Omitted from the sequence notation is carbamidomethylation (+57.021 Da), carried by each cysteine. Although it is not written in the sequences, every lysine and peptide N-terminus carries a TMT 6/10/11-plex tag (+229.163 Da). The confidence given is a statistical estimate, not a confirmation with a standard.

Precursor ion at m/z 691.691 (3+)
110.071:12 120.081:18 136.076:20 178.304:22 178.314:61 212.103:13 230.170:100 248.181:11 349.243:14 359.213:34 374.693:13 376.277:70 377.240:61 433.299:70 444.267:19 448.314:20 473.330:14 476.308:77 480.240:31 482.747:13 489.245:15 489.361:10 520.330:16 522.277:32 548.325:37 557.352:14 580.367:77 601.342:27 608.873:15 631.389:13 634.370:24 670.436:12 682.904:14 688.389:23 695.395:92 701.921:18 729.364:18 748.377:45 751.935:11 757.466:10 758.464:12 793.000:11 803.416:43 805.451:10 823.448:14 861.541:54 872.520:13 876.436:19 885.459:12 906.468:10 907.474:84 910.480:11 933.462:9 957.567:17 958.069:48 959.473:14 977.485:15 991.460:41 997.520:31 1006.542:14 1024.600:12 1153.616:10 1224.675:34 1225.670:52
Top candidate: EELM(+15.99)QTVSSQFDGK
Conf.: secure
PTMs: oxidation on M4
Molecular formula: C83[13C]8H147N19[15N]2O31S
Calculated mass: 2072.0502 Da
Intensity explained: 33%
Bonds covered: 12 of 13
Measured neutral mass: 2072.051 Da
Residues whose order the peaks leave open: E2-L3
Annotation:
| m/z | ion |
|---|---|
| 120.081 | immonium F |
| 230.170 | intact tag |
| 359.213 | b1 |
| 376.277 | y1 |
| 433.299 | y2 |
| 548.325 | y3 |
| 601.342 | b3 |
| 695.395 | y4 |
| 748.377 | b4 |
| 823.448 | y5 |
| 876.436 | b5 |
| 910.480 | y6 |
| 959.473 | b6-H2O |
| 977.485 | b6 |
| 997.520 | y7 |
Likely co-fragmented peptide: APSEDFDLSSYNSGK (3+, m/z 692.35): y3 520.330, y4 634.370, b5 729.364, b7 991.460

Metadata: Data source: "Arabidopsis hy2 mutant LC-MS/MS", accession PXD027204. Derived from Arabidopsis thaliana. Experimental condition: strain: Col-4; material: seedlings; genotype: wild type; medium: half-strength Murashige and Skoog, 1% sucrose, agar; fraction: 5. The sample was digested using trypsin. Fragmentation by HCD; spectra measured on Orbitrap Fusion Lumos.